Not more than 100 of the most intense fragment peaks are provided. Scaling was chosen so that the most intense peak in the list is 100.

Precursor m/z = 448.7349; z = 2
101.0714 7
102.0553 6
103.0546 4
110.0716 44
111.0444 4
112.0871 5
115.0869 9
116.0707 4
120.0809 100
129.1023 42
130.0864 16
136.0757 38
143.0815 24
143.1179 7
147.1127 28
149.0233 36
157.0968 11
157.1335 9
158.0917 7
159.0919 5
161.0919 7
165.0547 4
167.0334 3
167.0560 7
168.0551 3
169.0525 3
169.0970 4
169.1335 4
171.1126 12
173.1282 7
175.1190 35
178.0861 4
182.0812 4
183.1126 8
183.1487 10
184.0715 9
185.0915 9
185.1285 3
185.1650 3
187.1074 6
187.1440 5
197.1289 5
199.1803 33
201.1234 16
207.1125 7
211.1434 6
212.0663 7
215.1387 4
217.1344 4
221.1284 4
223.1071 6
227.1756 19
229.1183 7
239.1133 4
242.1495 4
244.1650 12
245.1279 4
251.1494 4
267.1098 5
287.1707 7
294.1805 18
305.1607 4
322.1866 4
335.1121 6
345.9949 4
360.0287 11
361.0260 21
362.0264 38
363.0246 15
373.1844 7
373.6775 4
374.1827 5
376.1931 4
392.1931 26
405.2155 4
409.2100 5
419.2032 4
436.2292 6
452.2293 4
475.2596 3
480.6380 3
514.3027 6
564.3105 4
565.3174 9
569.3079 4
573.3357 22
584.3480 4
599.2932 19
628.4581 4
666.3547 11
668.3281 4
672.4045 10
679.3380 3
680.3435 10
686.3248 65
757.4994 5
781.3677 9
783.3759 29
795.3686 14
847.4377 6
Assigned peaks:
m/z 175.12: y1
m/z 322.19: y2
m/z 436.23: y3
m/z 599.29: y4
m/z 686.32: y5
m/z 783.38: y6
m/z 392.19: y6^2
m/z 211.14: b2
m/z 158.09: y1-17
m/z 305.16: y2-17
m/z 419.20: y3-17
m/z 183.15: a2
m/z 112.09: immonium R-17
m/z 120.08: immonium F
m/z 136.08: immonium Y
Top candidate: LPSYNFR
Match probability: 99%
Matched intensity: 31%; Bond coverage: 6 of 6; Source protein: LYR motif-containing protein 4 homolog (bcn92, O46098)

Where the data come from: The sample was obtained from Drosophila melanogaster. Protease used: trypsin. Acquisition: HCD on Q Exactive.